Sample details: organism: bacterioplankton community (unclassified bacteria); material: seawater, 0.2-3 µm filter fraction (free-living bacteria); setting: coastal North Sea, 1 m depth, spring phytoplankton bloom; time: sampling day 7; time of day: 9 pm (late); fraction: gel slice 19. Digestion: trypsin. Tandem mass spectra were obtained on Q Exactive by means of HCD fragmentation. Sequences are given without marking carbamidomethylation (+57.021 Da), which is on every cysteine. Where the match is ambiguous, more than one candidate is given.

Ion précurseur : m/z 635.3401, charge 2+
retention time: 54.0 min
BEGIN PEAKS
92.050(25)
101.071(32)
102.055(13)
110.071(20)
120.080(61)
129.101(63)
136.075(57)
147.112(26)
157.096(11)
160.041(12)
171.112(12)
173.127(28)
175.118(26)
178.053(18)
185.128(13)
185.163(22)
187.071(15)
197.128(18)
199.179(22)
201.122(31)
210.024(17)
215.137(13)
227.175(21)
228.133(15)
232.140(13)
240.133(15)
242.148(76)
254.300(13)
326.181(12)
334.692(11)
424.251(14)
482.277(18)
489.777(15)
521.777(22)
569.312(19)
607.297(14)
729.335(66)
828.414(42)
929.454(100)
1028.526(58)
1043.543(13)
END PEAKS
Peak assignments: a_2 101.071, Imm-H 110.071, int. LG 171.112, int. VT-CO 173.127, y_1 175.118, int. AI 185.128, int. VT 201.122, y_2 232.140, b_3 242.148, b_5-H2O 424.251, y_4 482.277, y_5 569.312, y_6 729.335, y_7 828.414, y_8 929.454, y_9 1028.526
First choice: GAIVTVCSHLGR
Estimated probability: 0.99
Chemical formula: C53H92N18O16S; Monoisotopic mass: 1268.6659 Da; Precursor mass error: -0.2 ppm; Matched intensity: 51%; Residues the ladder does not order: G1-I3, H9-L10